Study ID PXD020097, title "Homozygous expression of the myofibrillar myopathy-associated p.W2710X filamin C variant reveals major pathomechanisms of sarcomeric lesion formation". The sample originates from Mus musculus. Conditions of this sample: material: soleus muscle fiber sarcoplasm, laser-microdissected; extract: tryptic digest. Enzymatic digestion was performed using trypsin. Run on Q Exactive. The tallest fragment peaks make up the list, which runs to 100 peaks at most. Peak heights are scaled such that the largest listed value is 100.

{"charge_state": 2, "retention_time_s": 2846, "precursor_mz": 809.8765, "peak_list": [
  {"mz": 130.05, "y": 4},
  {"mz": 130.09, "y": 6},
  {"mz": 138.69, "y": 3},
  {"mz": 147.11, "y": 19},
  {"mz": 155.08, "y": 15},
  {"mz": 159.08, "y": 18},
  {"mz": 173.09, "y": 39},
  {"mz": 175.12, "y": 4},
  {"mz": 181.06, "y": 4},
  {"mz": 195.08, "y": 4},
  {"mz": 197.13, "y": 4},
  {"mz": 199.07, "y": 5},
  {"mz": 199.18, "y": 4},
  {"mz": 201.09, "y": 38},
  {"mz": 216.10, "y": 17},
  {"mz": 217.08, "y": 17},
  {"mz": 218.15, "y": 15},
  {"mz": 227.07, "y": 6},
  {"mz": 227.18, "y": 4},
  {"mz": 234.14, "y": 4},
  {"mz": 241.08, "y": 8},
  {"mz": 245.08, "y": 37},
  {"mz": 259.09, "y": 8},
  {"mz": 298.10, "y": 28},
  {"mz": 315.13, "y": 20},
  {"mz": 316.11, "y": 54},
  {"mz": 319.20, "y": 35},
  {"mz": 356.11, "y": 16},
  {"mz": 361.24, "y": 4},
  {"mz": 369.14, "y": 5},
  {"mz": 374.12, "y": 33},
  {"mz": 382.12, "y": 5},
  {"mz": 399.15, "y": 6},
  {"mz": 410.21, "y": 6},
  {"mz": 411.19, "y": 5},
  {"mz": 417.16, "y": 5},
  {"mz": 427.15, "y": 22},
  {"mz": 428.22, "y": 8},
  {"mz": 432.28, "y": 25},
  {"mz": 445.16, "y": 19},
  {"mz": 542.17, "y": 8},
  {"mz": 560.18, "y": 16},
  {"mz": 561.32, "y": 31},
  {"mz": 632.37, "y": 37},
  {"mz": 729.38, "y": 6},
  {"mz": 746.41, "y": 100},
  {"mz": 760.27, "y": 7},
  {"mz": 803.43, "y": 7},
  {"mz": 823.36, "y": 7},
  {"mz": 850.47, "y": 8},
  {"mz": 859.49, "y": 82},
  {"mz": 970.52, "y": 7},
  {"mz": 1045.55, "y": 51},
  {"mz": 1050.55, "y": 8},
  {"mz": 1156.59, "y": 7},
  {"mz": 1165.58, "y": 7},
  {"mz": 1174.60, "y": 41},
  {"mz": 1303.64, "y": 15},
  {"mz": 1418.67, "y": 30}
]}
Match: AEDEEE[Carbamidomethyl]INAELTAK
Confidence: moderate
Close rivals: AEDEE[Carbamidomethyl]EINAELTAK (very low)
Measured neutral mass: 1617.738 Da
Matched peaks, taking the likeliest candidate: 130.09 y1-17, 147.11 y1, 173.09 a2, 201.09 b2, 217.08 int. ED-28, 218.15 y2, 227.07 int. ED-18, 241.08 int. EE-18, 245.08 int. ED, 259.09 int. EE, 298.10 b3-18, 315.13 int. NAE, 316.11 b3, 319.20 y3, 356.11 int. EDE-18, 374.12 int. EDE, 417.16 a4, 427.15 b4-18, 428.22 int. INAE, 432.28 y4, 445.16 b4, 560.18 int. DEEE[Carbamidomethyl], 561.32 y5, 632.37 y6, 729.38 y7-17, 746.41 y7, 760.27 b6, 859.49 y8, 1045.55 y9, 1156.59 y10-18, 1174.60 y10, 1303.64 y11, 1418.67 y12